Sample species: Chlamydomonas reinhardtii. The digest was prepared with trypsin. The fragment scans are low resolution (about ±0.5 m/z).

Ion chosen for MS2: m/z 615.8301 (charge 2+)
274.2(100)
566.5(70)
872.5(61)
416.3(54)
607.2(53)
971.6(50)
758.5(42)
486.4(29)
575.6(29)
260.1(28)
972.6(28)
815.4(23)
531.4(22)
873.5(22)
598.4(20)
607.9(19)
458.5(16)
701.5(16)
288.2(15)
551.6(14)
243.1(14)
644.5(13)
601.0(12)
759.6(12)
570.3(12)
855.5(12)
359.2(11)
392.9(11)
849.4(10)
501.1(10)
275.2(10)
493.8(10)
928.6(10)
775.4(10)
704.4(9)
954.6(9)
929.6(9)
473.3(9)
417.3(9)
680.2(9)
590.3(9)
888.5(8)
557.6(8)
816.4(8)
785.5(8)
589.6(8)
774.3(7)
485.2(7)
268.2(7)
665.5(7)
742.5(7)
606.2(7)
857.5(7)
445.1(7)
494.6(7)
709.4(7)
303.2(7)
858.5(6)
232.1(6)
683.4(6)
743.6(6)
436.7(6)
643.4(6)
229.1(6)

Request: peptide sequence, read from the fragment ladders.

For precursor m/z 615.8301 and charge 2+: neutral mass 1229.646 Da.

y ions: C-terminus first, starting mass water plus a proton (19.018):
y2 303.2: +284.2 = a gap that could be F + H, or H + M(+15.99), or K/Q + R
y3 416.3: +113.1 = L/I
y4 531.4: +115.1 = D
y5 644.5: +113.1 = L/I
y6 701.5: +57.0 = G
y7 758.5: +57.0 = G
y8 872.5: +114.0 = N
y9 971.6: +99.1 = V
From the last y ion to the intact peptide (MH+): 259.1 = a gap that could be C(+57.02) + V, or K/Q + M

b series, N-terminal end first, starting from the mass of a proton (1.007):
b2 260.1: +259.1 = a gap that could be C(+57.02) + V, or K/Q + M
b3 359.2: +99.1 = V
b4 473.3: +114.1 = N
b? 815.4: +342.1 = a gap that could be R + W
b? 928.6: +113.2 = L/I
From the end of the b ladder to the whole peptide (MH+, less water): 284.0 = a gap that could be F + H, or H + M(+15.99), or K/Q + R

Sequence with mass gaps: [gap 259.1]VNGGLDL[gap 284.2]. L is written for L/I.

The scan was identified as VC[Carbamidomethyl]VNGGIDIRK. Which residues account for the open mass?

259.1: VC[Carbamidomethyl], 259.099 by calculation
284.2: RK, 284.196 by calculation
Peptide mass: 1229.655 Da (calculated).

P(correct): 0.99
Ions assigned: y2 at 303.2, y3 at 416.3, y4 at 531.4, y5 at 644.5, y6 at 701.5, y7 at 758.5, y8 at 872.5, y8++ at 436.7, y9 at 971.6, y9++ at 486.4, y10++ at 566.5, b2 at 260.1, b3 at 359.2, b4 at 473.3, b8 at 815.4, b9 at 928.6, y8-NH3 at 855.5, y9-NH3 at 954.6, b6-NH3 at 570.3, a2 at 232.1, precursor-H2O++ at 607.2, y3 M+1 at 417.3, y7 M+1 at 759.6, b8 M+1 at 816.4, y8 M+1 at 873.5, y9 M+1 at 972.6